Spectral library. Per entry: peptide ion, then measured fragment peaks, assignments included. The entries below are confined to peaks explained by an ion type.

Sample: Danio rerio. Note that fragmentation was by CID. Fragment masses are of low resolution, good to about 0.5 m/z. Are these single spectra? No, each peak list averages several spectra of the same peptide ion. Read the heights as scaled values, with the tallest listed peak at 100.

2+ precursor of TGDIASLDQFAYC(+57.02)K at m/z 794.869
274.00 16 b3
307.00 20 y2
458.20 24 b5
470.20 83 y3
541.20 40 y4
542.20 17 y4 13C
640.40 29 b7-H2O
658.20 24 b7 or y11 2+
688.40 19 y5
773.40 21 b8
785.80 58 precursor-H2O 2+
816.40 19 y6
901.40 16 b9
931.40 100 y7
932.60 25 y7 13C
1044.40 39 y8
1045.40 21 y8 13C
1048.40 19 b10
1101.60 27 b11-H2O
1119.40 29 b11
1131.60 83 y9
1132.60 57 y9 13C
1202.60 42 y10
1203.60 35 y10 13C
Assignment confidence: 99%

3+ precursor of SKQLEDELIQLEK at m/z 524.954
371.20 17 y3-H2O
372.20 20 y6 2+ or y3-NH3
389.00 20 y3
415.60 25 b7 2+
463.40 26 b8-H2O 2+
472.20 46 b8 2+
517.20 54 y4
519.00 79 precursor-H2O 3+
586.20 20 b5
592.80 27 b10 2+
630.40 100 y5
649.20 47 b11 2+
679.80 20 y11 2+
705.00 19 b12-H2O 2+
713.80 69 b12 2+
743.40 24 y6 or y12 2+
830.40 25 b7
943.60 20 b8
Assignment confidence: 99%

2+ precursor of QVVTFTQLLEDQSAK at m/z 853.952
548.20 7 y5
660.40 7 y6-NH3
677.40 25 y6
790.40 9 y7
804.40 9 b7
845.00 100 precursor-H2O 2+
900.40 15 b8-NH3
903.40 6 y8
917.60 6 b8
1012.80 6 b9-H2O
1031.60 10 y9
1132.60 15 y10
1133.60 7 y10 13C
1279.80 13 y11
1380.80 12 y12
1479.80 13 y13
Assignment confidence: 99%

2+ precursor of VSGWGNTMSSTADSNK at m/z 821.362
348.20 24 y3
402.20 20 a4
430.20 16 b4
463.20 25 y4
534.00 20 y5
635.20 24 y6
685.20 21 b7-NH3
699.80 22 y13 2+
722.20 39 y7
723.20 18 y7 13C
728.20 42 y14 2+
809.40 100 y8
810.40 36 y8 13C
812.60 79 precursor-H2O 2+
815.20 20 b8-H2O
816.20 21 b8-NH3
940.40 56 y9
941.40 24 y9 13C
1041.40 33 y10
1042.40 20 y10 13C
1155.40 20 y11
1156.40 17 y11 13C
1212.40 50 y12
1213.40 31 y12 13C
1294.40 18 b13
Assignment confidence: 99%

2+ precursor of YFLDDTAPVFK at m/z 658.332
311.20 38 b2
424.20 12 b3
490.40 70 y4
491.40 22 y4 13C
539.40 11 b4
561.40 17 y5
649.40 31 precursor-H2O 2+
777.40 25 y7
808.40 15 b7-H2O
826.40 23 b7
827.40 12 b7 13C
892.40 54 y8
893.40 34 y8 13C
1005.60 100 y9
1006.60 54 y9 13C
Assignment confidence: 99%